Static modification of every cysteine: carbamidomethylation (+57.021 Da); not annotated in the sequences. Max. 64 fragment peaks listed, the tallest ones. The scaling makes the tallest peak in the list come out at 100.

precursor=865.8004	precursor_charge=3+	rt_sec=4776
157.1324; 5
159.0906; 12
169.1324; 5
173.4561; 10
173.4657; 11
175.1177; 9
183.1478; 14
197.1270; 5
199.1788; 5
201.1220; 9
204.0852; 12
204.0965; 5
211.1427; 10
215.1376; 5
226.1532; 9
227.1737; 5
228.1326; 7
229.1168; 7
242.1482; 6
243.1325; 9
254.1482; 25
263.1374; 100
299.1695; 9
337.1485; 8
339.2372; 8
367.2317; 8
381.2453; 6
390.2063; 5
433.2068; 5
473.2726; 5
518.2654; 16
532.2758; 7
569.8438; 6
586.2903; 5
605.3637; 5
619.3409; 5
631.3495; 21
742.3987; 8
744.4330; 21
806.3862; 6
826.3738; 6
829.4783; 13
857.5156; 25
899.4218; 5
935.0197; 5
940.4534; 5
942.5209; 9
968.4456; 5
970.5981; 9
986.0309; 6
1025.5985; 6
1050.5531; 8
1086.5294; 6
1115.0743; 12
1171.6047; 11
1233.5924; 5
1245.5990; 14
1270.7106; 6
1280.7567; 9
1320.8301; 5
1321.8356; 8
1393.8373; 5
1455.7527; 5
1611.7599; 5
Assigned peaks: y1 (175.1177); y3 (390.2063); y4 (518.2654); y5 (631.3495); y6 (744.4330); y7 (857.5156); y8 (970.5981); y11 (1270.7106); y17^2 (986.0309); y18^2 (1050.5531); y19^2 (1115.0743); b3 (254.1482); b4 (367.2317); a3 (226.1532); a4 (339.2372); internal-GQI (299.1695)
First choice: GPVLEEMVNDLKDGQILLIQNTR - confident
Modified residues: none
Share of listed intensity explained: 31%
Backbone bonds with an ion: 12 of 22
Order taken from the database: G1-V3, M7-K12, D13-Q15, N21-T22

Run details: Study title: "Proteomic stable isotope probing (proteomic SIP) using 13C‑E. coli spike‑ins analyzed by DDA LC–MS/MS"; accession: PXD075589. Sample conditions: organism: mouse gut microbiome with Escherichia coli spike-in; material: feces peptides spiked with E. coli peptides; treatment: 13C-labeled E. coli peptide spike-in; dose: 50 atom% 13C. Digestion: trypsin. For these measurements the instrument was Orbitrap Fusion and fragmentation was done by HCD.